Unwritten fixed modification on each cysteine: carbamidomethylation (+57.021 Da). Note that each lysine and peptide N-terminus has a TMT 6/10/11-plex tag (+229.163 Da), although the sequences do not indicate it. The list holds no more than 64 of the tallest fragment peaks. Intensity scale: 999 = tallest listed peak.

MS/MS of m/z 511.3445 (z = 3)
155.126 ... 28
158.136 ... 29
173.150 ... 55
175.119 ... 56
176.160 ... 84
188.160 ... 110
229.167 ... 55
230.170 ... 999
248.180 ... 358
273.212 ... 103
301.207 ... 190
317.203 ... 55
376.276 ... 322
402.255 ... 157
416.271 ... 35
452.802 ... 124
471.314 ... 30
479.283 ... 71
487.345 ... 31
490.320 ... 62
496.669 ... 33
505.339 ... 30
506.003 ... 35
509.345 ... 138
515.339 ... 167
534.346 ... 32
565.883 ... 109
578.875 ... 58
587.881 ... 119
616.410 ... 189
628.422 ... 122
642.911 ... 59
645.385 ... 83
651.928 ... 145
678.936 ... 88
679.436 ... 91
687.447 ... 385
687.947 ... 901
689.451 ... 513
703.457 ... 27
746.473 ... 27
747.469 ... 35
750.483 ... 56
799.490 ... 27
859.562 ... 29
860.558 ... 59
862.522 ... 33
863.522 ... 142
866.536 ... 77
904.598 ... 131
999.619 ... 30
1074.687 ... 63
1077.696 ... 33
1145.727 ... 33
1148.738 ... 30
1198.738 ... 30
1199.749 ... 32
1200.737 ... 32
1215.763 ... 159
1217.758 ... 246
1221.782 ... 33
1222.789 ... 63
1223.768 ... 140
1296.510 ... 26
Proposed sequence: ATLLGNKK - 99%
Chemical formula: C61[13C]12H129N14[15N]3O17
Mass error: +3.3 ppm
Intensity explained: 37%
Bonds covered: 6 of 7
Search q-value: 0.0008
Species: Homo sapiens
Labelled peaks: 230.170 -> whole tag, 376.276 -> y1, 301.207 -> b1, 616.410 -> y7++, 515.339 -> b3, 402.255 -> b2, 509.345 -> y5++, 904.598 -> y4, 452.802 -> y4++, 628.422 -> b4, 565.883 -> y6++, 273.212 -> a1, 578.875 -> b7++, 487.345 -> a3, 505.339 -> precursor-H2O+++, 799.490 -> b6

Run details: The sample derives from Homo sapiens. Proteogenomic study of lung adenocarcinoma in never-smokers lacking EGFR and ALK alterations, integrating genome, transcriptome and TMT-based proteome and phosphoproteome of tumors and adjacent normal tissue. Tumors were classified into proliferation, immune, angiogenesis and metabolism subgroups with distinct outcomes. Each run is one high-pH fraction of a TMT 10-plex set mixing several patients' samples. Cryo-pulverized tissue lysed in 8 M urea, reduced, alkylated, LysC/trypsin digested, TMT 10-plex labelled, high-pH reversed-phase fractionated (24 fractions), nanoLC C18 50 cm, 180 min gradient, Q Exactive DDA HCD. Conditions of this sample: material: lung tissue; clinical group: never-smoker lung adenocarcinoma without EGFR or ALK alteration; extract: tryptic peptides, high-pH reversed-phase fraction, global proteome; fraction: 7. The digesting enzyme was trypsin. Mass spectrometer: Q Exactive. Fragmentation method: HCD.